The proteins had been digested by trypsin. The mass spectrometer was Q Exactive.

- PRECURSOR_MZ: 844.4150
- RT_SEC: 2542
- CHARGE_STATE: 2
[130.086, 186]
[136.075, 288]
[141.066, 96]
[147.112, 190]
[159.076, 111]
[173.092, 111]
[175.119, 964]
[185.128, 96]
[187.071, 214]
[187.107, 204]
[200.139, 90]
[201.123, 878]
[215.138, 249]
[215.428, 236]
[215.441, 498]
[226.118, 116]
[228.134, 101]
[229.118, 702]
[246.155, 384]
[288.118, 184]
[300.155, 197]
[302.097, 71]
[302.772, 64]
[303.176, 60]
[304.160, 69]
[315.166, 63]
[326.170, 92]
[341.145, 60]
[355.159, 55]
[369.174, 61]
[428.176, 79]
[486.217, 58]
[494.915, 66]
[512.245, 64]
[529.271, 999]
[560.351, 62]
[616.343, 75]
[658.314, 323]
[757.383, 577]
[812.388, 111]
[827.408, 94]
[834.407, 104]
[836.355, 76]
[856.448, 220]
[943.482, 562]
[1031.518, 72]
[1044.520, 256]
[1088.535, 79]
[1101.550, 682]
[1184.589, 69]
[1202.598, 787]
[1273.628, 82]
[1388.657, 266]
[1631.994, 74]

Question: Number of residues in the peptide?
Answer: Length: 16 residues.

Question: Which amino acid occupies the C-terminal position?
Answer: Arginine, symbol R.

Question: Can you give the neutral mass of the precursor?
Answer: The m/z less the proton mass (1.00728), all multiplied by 2, is 1686.815 Da.

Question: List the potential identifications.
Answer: {"DLADATGTSVVEPQER": "almost certain"}

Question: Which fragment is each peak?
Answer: 141.07 (internal-TG-H2O), 159.08 (internal-TG), 173.09 (internal-AT), 175.12 (y1), 185.13 (internal-LA), 187.07 (internal-AD), 187.11 (internal-SV), 201.12 (a2), 226.12 (internal-PQ), 229.12 (b2), 288.12 (internal-DAT), 300.16 (b3), 304.16 (y2), 326.17 (internal-VEP), 355.16 (internal-EPQ), 486.22 (b5), 512.25 (y4-NH3), 529.27 (y4), 658.31 (y5), 757.38 (y6), 856.45 (y7), 943.48 (y8), 1044.52 (y9), 1101.55 (y10), 1184.59 (y11-H2O), 1202.60 (y11), 1273.63 (y12), 1388.66 (y13)

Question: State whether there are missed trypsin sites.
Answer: No site was missed.

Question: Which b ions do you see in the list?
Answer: b2, b3 and b5.

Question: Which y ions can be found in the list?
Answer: y1, y2, y4, y5, y6, y7, y8, y9, y10, y11, y12 and y13.

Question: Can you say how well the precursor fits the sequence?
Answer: The calculated m/z is 844.4103, so the error is +5.6 ppm.